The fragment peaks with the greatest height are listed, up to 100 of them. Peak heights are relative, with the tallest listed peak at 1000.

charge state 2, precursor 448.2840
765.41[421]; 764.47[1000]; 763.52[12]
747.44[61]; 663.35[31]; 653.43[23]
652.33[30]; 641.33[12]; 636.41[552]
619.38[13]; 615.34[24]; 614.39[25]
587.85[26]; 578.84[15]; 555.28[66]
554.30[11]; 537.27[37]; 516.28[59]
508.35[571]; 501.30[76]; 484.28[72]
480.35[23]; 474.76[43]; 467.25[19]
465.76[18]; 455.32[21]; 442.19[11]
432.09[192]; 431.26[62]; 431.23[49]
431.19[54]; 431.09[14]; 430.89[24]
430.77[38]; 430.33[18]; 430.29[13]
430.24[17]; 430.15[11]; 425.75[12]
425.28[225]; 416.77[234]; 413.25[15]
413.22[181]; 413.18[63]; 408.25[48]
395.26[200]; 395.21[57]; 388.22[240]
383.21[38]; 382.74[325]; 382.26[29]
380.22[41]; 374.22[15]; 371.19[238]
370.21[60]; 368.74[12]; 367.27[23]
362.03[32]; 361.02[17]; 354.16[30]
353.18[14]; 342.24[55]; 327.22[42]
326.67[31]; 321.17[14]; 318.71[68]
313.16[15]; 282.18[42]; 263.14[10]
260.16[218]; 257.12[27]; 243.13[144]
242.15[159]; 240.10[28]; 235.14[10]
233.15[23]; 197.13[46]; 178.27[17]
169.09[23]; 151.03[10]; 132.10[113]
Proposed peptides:
1. LPALLQQL 0.50
2. LPALLQQI 0.50
Neutral mass: 894.553 Da
Peaks accounted for, taking the likeliest candidate:
| m/z | ion |
|---|---|
| 132.10 | y1 +L |
| 260.16 | y2 +Q |
| 388.22 | y3 +Q |
| 501.30 | y4 +L |
| 614.39 | y5 +L |
| 282.18 | b3 +LPA |
| 395.26 | b4 +L |
| 508.35 | b5 +L |
| 636.41 | b6 +Q |
| 764.47 | b7 +Q |
| 242.15 | y2-H2O |
| 243.13 | y2-NH3 |
| 370.21 | y3-H2O |
| 371.19 | y3-NH3 |
| 484.28 | y4-NH3 |
| 619.38 | b6-NH3 |
| 747.44 | b7-NH3 |
| 367.27 | a4 |
| 480.35 | a5 |
| 257.12 | internal-QQ |

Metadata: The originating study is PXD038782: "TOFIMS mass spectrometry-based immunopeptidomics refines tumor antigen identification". Sample species: Homo sapiens. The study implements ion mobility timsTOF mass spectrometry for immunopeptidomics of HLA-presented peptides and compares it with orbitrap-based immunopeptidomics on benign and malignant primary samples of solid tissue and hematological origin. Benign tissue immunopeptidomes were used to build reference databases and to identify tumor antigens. Recorded for this sample: extract: HLA ligand immunoaffinity purification; method: Orbitrap Fusion Lumos DDA. Digestion protocol: none (no protease). Note that fragmentation was by CID.